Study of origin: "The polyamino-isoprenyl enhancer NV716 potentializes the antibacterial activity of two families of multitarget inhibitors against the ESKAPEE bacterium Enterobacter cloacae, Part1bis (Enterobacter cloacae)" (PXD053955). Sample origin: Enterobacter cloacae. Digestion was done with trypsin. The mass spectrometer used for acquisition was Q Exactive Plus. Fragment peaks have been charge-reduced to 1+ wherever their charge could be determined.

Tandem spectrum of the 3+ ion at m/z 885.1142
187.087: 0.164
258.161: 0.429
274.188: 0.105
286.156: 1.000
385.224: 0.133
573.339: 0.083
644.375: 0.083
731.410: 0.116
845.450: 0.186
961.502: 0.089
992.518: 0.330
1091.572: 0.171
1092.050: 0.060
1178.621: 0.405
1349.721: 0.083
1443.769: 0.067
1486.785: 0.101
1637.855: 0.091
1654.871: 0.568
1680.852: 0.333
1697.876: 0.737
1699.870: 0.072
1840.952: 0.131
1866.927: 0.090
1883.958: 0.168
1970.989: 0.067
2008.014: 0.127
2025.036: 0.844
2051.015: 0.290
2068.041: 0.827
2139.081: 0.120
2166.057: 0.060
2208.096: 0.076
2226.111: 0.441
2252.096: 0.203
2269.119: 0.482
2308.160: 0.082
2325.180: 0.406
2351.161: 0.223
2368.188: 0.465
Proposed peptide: VWVSNPSWPNHK(carb)SVFNSAGLEVR (prob. 0.90)
Chemical formula: C120H177N35O34
Identified fragments:
187.087: 0.164 [?]
258.161: 0.429 [a2]
274.188: 0.105 [y2]
286.156: 1.000 [b2]
385.224: 0.133 [b3]
573.339: 0.083 [y5]
644.375: 0.083 [y6]
731.410: 0.116 [y7]
845.450: 0.186 [y8]
961.502: 0.089 [?]
992.518: 0.330 [y9]
1091.572: 0.171 [?]
1092.050: 0.060 [?]
1178.621: 0.405 [y11]
1349.721: 0.083 [y12]
1443.769: 0.067 [?]
1486.785: 0.101 [y13]
1637.855: 0.091 [?]
1654.871: 0.568 [?]
1680.852: 0.333 [y15-NH3]
1697.876: 0.737 [y15]
1699.870: 0.072 [?]
1840.952: 0.131 [?]
1866.927: 0.090 [y16-NH3]
1883.958: 0.168 [y16]
1970.989: 0.067 [y17]
2008.014: 0.127 [?]
2025.036: 0.844 [?]
2051.015: 0.290 [y18-NH3]
2068.041: 0.827 [y18]
2139.081: 0.120 [?]
2166.057: 0.060 [?]
2208.096: 0.076 [?]
2226.111: 0.441 [?]
2252.096: 0.203 [y20-NH3]
2269.119: 0.482 [y20]
2308.160: 0.082 [?]
2325.180: 0.406 [?]
2351.161: 0.223 [y21-NH3]
2368.188: 0.465 [y21]